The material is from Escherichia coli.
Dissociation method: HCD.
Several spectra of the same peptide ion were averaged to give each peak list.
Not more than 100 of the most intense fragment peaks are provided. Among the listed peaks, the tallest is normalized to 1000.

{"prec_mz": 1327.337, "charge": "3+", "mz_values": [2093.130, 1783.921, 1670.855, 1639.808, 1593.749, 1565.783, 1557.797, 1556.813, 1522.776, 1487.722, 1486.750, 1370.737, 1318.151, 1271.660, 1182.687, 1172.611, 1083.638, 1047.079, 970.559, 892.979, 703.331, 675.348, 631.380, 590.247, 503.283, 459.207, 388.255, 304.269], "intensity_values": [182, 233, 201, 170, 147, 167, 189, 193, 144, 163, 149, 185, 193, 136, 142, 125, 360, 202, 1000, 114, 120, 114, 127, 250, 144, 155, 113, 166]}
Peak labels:
388.255	y3
503.283	y4
631.380	y5
970.559	y8
1083.638	y9
1182.687	y10
1370.737	y12
1556.813	y14
1670.855	y15
1783.921	y16
2093.130	y19
1047.079	y19^2
1271.660	y23^2
1486.750	y27^2
1565.783	y29^2
459.207	b4
590.247	b5
703.331	b6
1557.797	y14 13C
First choice: ITDEMLM[+15.9949]SASETLAQYSPLVLNGEGMVLPELKDIQK
Match confidence: 90%
Bond coverage: 17 of 35
Protein: NAD-dependent malic enzyme (maeA, P26616)
Residues the ladder does not order: I1-E4, S8-A9, S10-L13, A14-S17, P18-V20, G23-E24, G25-M26, P29-L31, I34-K36